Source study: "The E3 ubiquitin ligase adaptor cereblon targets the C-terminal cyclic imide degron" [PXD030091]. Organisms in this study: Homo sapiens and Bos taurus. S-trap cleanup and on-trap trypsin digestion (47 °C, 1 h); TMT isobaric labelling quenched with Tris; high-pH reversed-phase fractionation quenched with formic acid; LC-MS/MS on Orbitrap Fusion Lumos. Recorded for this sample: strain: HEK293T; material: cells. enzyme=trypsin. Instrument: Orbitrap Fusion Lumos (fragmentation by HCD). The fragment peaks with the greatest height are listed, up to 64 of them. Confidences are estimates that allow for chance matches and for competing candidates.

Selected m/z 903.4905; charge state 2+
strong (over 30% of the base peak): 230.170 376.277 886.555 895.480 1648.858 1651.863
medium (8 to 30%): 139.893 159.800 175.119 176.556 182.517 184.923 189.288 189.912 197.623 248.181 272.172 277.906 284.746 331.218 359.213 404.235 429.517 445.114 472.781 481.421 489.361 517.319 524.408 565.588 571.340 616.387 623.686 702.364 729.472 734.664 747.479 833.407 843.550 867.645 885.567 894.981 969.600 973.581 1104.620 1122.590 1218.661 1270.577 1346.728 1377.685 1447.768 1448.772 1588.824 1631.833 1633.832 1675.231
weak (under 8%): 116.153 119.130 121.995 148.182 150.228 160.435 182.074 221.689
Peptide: [TMT6plex]-ETQNMAWSK[TMT6plex]PR
Confidence: 99%
Calculated monoisotopic mass: 1804.9660 Da; Mass error: +0.3 ppm; Residues the ladder does not order: A6-K9
Annotation: 175.119 -> y1 | 272.172 -> y2 | 973.581 -> y6 | 1104.620 -> y7 | 1218.661 -> y8 | 1346.728 -> y9 | 1447.768 -> y10 | 359.213 -> b1 | 702.364 -> b4 | 833.407 -> b5 | 331.218 -> a1 | 894.981 -> p-NH3++ | 230.170 -> whole tag | 895.480 -> p-NH3++ M+1 | 1448.772 -> y10 M+1